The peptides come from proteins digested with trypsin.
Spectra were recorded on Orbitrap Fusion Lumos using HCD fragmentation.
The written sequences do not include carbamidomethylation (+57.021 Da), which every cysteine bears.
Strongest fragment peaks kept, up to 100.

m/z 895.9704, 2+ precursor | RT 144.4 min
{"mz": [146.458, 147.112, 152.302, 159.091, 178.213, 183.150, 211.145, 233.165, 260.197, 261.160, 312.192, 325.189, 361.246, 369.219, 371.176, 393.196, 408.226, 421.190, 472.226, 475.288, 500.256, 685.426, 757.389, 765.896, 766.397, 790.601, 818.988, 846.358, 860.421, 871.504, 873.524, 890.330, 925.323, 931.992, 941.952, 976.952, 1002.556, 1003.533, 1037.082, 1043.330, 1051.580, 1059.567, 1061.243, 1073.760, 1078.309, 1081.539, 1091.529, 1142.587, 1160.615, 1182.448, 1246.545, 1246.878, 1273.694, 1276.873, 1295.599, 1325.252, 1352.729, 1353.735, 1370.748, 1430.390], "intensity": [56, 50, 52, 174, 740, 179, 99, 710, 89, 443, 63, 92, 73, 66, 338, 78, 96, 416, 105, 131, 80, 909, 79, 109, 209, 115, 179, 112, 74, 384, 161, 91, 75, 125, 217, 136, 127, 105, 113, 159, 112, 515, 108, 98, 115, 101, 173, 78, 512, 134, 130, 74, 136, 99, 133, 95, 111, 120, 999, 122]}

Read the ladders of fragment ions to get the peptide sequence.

Precursor m/z = 895.9704, charge = 2+, neutral mass = 1789.926 Da.

y ions, from the C-terminus, starting at water plus a proton (19.018):
y1 147.112: +128.094 = K
y2 260.197: +113.085 = L/I
y3 361.246: +101.049 = T
y4 475.288: +114.042 = N
y6 685.426: +210.138 = a gap that may be L/I + P (this step gives no order)
y7 871.504: +186.078 = W
y9 1059.567: +188.063 = a gap that may be G + M, or S + T (this step gives no order)
y10 1160.615: +101.048 = T
y11 1273.694: +113.079 = L/I
y12 1370.748: +97.054 = P
From the last y ion to the intact peptide (MH+): 420.19 = an open gap

b ladder from the N-terminus, baseline proton = 1.007:
b2 261.160: +260.153 = a gap that may be F + L/I (this step gives no order)
b3 421.190: +160.030 = C(+57.02)

Reading, N- to C-terminus: <gap 260.153>CPLT<gap 188.063>W<gap 210.138>NTLK (unresolved stretches are given as masses). Each L may be isoleucine.

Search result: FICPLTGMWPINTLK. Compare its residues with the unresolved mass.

The gap of 260.153 is FI, calculated 260.152.
The gap of 188.063 is GM, calculated 188.062.
The gap of 210.138 is PI, calculated 210.137.
Its calculated mass is 1789.926 Da, and the precursor gives 1789.926.

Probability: 0.99
Matched peaks: 147.11: y(1), 159.09: imm(W), 183.15: internal PL-28, 211.15: internal PL, 233.17: a(2), 260.20: y(2), 261.16: b(2), 312.19: internal PLT, 325.19: internal PIN, 361.25: y(3), 371.18: internal ICP, 393.20: a(3), 421.19: b(3), 472.23: internal CPLT, 475.29: y(4), 500.26: internal PLTGM, 685.43: y(6), 757.39: y(13)-17^2, 765.90: y(13)^2, 871.50: y(7), 1059.57: y(9), 1160.62: y(10), 1273.69: y(11), 1353.74: y(12)-17, 1370.75: y(12)